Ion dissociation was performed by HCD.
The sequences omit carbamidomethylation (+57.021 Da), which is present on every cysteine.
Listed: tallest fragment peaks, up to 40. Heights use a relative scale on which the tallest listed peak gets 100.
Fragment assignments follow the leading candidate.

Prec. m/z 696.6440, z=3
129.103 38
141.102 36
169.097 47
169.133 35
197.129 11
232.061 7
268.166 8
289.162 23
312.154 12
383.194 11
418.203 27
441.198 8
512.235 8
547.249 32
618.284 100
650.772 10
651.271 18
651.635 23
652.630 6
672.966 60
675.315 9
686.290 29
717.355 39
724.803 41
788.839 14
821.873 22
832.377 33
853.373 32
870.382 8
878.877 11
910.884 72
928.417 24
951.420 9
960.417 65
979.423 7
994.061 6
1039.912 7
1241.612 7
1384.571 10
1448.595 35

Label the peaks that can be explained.
289.162 -> y(2); 418.203 -> y(3); 547.249 -> y(4); 618.284 -> y(5); 717.355 -> y(6); 832.377 -> y(7); 979.423 -> y(8); 1448.595 -> y(13); 724.803 -> y(13) 2+; 853.373 -> y(15) 2+; 910.884 -> y(16) 2+; 960.417 -> y(17) 2+; 672.966 -> y(18) 3+; 169.097 -> b(2); 268.166 -> b(3); 383.194 -> b(4); 512.235 -> b(5); 686.290 -> b(13) 2+; 928.417 -> y(17)-CH4SO 2+; 951.420 -> y(17)-H2O 2+; 312.154 -> b(6)-NH3 2+; 141.102 -> a(2); 675.315 -> parent-CH4SO 3+; 169.133 -> PV-CO internal; 197.129 -> PV internal; 441.198 -> PVDE internal

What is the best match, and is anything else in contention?
1) APVDEKPGGEEM[Oxidation]DVAEENR, very strong, 99%